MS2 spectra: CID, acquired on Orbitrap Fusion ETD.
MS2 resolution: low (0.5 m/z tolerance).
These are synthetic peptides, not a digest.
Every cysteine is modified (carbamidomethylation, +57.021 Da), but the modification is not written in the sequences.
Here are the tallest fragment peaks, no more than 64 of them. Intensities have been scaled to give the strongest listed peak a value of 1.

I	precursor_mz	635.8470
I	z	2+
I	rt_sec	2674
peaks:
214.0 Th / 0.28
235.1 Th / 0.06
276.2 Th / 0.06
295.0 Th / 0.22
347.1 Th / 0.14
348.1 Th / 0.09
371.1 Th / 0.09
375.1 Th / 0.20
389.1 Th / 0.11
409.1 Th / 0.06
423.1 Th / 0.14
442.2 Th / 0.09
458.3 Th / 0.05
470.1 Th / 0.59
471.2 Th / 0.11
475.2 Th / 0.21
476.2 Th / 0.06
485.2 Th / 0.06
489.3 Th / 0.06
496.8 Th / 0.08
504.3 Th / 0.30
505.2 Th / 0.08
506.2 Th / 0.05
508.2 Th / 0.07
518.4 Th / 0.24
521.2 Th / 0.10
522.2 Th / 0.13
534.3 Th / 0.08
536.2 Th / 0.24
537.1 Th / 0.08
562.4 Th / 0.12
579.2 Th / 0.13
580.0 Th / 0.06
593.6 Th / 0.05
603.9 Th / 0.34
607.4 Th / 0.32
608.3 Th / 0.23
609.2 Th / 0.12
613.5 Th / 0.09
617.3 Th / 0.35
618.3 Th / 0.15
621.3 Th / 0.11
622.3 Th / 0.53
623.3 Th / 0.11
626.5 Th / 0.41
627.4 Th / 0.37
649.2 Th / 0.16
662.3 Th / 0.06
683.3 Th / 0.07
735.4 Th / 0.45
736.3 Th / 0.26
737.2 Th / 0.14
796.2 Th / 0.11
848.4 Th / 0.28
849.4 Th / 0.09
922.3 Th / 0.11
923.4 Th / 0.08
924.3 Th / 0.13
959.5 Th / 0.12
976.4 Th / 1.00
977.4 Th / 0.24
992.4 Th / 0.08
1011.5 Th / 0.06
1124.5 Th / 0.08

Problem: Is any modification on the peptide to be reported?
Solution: Yes - oxidation on M2.

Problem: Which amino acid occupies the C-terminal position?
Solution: The residue is lysine (K).

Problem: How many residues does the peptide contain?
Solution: 10 residues.

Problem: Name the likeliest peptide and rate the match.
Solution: FM(+15.99)QLLFQSLK
Est. probability: 99%
Lower-ranked matches: none in contention

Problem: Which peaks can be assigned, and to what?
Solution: b2 at 295.0; y3 at 347.1; b3 at 423.1; y4-17 at 458.3; y4 at 475.2; y4 13C at 476.2; a4 at 508.2; b4 at 536.2; b4 13C at 537.1; y9^2+ at 562.4; y5 at 622.3; y5 13C at 623.3; precursor-18^2+ at 626.5; b5 at 649.2; y6 at 735.4; y6 13C at 736.3; b6 at 796.2; y7 at 848.4; y7 13C at 849.4; b7 at 924.3; y8 at 976.4; y8 13C at 977.4; b8 at 1011.5; b9 at 1124.5